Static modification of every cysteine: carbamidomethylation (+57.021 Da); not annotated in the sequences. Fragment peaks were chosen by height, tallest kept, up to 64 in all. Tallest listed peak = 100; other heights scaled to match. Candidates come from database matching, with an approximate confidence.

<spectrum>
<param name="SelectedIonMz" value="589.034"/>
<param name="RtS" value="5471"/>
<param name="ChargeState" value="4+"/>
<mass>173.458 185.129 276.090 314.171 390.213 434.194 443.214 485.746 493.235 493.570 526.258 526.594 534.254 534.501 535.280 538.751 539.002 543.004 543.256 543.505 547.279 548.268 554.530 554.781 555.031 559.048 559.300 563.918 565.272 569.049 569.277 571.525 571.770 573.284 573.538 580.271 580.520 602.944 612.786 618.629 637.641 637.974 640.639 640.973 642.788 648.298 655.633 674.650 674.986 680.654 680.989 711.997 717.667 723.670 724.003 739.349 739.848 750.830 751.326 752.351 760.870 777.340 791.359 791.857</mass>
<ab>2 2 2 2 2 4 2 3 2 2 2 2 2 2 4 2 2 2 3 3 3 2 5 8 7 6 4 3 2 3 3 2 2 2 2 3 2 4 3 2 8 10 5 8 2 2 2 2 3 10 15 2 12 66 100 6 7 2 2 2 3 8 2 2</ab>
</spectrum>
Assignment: AIEEGVNHM(+15.99)WTVSAFQQHPR
Certainty: strong
Formula: C103H153N31O31S; Explained intensity: 60%; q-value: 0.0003; Residues the ladder does not order: A1-I2, V6-T11, S13-R20
Peak labels: [(485.746, "y(8)++"), (535.280, "y(9)++"), (618.629, "y(15)+++"), (637.641, "y(16)+++"), (680.654, "y(17)+++"), (723.670, "y(18)+++"), (543.004, "y(18)++++"), (185.129, "b(2)+"), (314.171, "b(3)+"), (443.214, "b(4)+"), (642.788, "b(11)++"), (543.256, "y(18)++++ isotope"), (543.505, "y(18)++++ 2nd isotope"), (637.974, "y(16)+++ isotope"), (680.989, "y(17)+++ isotope"), (724.003, "y(18)+++ isotope")]

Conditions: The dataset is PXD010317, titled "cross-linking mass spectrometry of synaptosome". The sample is from Mus musculus. Sample conditions: run type: fraction series; strain: C57BL/6; material: hippocampus; extract: synaptosome fraction; treatment: DSSO cross-linking; fraction: SCX fraction 18. Proteins were cut into peptides with trypsin. Tandem mass spectra were obtained on LTQ Orbitrap Elite by means of CID fragmentation.